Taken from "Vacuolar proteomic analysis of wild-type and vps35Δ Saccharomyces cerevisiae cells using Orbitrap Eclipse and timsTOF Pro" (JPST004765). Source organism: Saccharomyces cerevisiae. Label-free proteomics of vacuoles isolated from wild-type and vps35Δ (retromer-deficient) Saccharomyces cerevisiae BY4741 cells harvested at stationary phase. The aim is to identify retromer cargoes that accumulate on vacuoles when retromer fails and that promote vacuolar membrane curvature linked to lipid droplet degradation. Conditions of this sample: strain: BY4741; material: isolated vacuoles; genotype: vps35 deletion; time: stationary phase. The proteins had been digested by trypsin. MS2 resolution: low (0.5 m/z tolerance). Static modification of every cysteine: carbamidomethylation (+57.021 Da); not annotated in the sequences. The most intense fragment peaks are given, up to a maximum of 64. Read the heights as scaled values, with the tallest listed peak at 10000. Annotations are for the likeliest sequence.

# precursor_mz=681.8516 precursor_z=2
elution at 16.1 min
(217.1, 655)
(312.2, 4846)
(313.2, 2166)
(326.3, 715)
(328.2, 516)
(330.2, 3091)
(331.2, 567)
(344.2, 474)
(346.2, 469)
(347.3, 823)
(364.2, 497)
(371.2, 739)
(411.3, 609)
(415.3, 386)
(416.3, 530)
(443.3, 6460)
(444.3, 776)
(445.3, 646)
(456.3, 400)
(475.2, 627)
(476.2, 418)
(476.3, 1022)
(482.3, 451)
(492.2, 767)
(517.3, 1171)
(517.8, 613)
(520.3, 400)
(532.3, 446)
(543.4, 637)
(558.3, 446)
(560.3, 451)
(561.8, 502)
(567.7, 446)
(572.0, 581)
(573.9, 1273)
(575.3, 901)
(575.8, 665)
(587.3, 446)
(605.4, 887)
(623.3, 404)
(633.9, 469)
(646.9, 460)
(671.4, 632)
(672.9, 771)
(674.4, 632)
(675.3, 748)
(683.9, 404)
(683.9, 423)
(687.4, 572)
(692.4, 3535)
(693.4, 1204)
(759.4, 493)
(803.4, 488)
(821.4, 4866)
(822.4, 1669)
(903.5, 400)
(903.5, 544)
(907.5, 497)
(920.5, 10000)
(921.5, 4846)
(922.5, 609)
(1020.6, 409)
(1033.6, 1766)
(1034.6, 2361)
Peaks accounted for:
y3	347.3
y4	476.3
y5	605.4
y6	692.4
y7	821.4
y7^2+	411.3
y8	920.5
y9	1033.6
y9^2+	517.3
y10^2+	573.9
b3	330.2
b4	443.3
b6	671.4
y5-H2O	587.3
y6-H2O	674.4
y6-NH3	675.3
y7-H2O	803.4
y8-NH3	903.5
b3-H2O	312.2
a4	415.3
parent-H2O^2+	672.9
b4 iso1	444.3
y6 iso1	693.4
y7 iso1	822.4
y8 iso1	921.5
Rank 1: DTLIVESEELSK (confident, 99%)
Formula: C58H99N13O24; Calculated mass: 1361.6926 Da; Share of listed intensity explained: 69%; Backbone bonds with an ion: 8 of 11; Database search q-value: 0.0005; Protein: V-type proton ATPase subunit C (VMA5, P31412); Location: 59-70; Organism: Saccharomyces cerevisiae; Measured neutral mass: 1361.689 Da; Stretches of unproven order: D1-T2, L10-K12